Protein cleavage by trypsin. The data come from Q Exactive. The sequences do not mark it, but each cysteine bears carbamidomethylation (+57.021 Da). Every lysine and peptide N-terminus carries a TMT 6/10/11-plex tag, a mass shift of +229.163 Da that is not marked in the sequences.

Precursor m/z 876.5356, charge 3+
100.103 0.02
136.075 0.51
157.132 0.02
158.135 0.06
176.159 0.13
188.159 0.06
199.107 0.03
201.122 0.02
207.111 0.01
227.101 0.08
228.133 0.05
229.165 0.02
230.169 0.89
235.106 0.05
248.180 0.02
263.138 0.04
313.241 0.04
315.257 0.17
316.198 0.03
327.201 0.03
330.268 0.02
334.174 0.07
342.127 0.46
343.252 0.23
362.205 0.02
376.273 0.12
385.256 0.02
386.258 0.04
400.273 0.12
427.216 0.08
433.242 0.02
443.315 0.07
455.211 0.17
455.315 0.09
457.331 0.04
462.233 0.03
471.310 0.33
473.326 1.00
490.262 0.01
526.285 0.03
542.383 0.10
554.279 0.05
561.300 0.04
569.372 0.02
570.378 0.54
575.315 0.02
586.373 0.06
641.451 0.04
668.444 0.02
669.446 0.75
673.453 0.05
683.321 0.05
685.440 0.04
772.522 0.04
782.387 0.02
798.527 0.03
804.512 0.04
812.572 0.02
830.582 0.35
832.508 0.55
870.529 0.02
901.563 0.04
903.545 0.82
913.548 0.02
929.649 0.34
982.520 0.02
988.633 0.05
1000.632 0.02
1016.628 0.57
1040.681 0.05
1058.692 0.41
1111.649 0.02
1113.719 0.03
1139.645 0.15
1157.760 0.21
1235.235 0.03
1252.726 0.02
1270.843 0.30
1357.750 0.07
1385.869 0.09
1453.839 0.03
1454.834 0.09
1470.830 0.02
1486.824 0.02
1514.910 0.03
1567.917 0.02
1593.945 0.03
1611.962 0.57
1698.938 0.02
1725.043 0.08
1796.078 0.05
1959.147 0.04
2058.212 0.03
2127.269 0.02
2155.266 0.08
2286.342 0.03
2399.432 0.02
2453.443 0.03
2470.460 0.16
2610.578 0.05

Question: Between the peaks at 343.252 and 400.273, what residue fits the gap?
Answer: Gap of 57.021 observed, consistent with residue mass 57.021 for glycine (G).

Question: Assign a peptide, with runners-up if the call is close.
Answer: IGAVVYALPEDLVEVKPK
Certainty: secure, 99%

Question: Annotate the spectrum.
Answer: 473.326 (y2+), 230.169 (whole tag), 903.545 (b7+), 669.446 (b5+), 1016.628 (b8+), 1611.962 (y10+), 832.508 (b6+), 570.378 (b4+), 136.075 (immonium Y), 342.127 (int. PED), 1058.692 (y5+), 830.582 (y3+), 929.649 (y4+), 471.310 (b3+), 1270.843 (y7+), 343.252 (b1+), 1157.760 (y6+), 315.257 (a1+), 455.211 (int. LPED), 376.273 (y1+), 400.273 (b2+), 542.383 (a4+), 1385.869 (y8+), 455.315 (y2-H2O+), 227.101 (int. PE), 2155.266 (b16+), 1725.043 (y11+), 334.174 (int. VYA), 1357.750 (b11+), 443.315 (a3+), 586.373 (int. EVK), 228.133 (int. GAV), 235.106 (int. YA), 683.321 (int. PEDLVE), 1796.078 (y12+), 988.633 (a8+), 554.279 (int. PEDLV), 1040.681 (y5-H2O+), 641.451 (a5+), 1959.147 (y13+), 804.512 (a6+), 457.331 (int. VK), 263.138 (int. VY), 685.440 (int. VEVK), 1593.945 (y10-H2O+), 199.107 (int. PE-CO), 327.201 (int. GAVV), 1514.910 (y9+), 2058.212 (y14+), 2127.269 (a16+), 1470.830 (b12+), 433.242 (int. AVVY), 812.572 (y3-H2O+), 1698.938 (b14+), 870.529 (parent-H2O+++), 362.205 (int. VVY), 207.111 (int. YA-CO)

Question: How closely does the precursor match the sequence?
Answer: The error is -2.6 ppm relative to the theoretical m/z of 876.5379.

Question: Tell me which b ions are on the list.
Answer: b1, b2, b3, b4, b5, b6, b7, b8, b11, b12, b14 and b16.